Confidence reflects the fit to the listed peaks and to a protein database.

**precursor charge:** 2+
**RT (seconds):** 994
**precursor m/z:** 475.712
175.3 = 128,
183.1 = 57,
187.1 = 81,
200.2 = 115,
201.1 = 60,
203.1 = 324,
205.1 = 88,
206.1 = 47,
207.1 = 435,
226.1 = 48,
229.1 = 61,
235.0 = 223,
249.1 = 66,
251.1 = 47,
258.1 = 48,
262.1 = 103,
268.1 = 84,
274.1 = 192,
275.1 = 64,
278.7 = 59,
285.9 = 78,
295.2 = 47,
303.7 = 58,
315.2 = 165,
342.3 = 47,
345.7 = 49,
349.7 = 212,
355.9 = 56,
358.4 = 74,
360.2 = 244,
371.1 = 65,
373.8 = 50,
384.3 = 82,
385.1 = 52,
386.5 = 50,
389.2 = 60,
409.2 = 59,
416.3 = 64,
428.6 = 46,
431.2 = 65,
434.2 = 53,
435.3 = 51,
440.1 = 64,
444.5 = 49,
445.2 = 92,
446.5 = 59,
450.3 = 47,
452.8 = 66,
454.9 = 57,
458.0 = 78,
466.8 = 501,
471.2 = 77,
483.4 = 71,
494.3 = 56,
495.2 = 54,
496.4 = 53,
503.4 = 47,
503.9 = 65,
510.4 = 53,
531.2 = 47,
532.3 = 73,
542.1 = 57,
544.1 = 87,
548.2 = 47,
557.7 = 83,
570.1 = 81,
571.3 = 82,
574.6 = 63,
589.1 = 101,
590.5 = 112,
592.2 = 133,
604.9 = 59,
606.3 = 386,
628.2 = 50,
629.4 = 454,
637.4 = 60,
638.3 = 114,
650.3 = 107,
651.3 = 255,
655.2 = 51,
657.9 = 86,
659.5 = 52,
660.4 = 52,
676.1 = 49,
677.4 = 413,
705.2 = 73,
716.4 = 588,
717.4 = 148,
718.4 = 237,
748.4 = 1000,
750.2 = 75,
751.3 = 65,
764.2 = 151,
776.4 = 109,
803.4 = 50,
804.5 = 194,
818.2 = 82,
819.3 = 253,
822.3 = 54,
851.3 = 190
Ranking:
1) AMAAMDGQR [confident, 98%]
Modified residues: none; Chemical formula: C36H63N13O13S2; Theoretical neutral mass: 949.4110 Da; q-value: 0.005; Taxon: Mus musculus; Order not shown by the fragments: A1-M2, M5-D6, G7-Q8
Fragment annotation: 175.3 y1; 203.1 b2; 274.1 b3; 342.3 y3-18; 360.2 y3; 466.8 precursor-18^2; 606.3 y5; 677.4 y6; 748.4 y7; 776.4 b8

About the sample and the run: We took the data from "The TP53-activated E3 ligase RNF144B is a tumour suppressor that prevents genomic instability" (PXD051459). The sample material stems from Mus musculus. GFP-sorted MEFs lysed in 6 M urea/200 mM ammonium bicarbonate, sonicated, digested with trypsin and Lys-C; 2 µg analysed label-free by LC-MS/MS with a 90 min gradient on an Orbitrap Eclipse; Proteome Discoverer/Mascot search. Experimental condition: material: oncogene-expressing (E1A, HRas G12V) mouse embryonic fibroblasts; genotype: control shRNA (Renilla); medium: DMEM with 10% FBS. Proteolysis: trypsin. Fragmentation: HCD; instrument: Orbitrap Eclipse. Fragment tolerance: 0.5 m/z.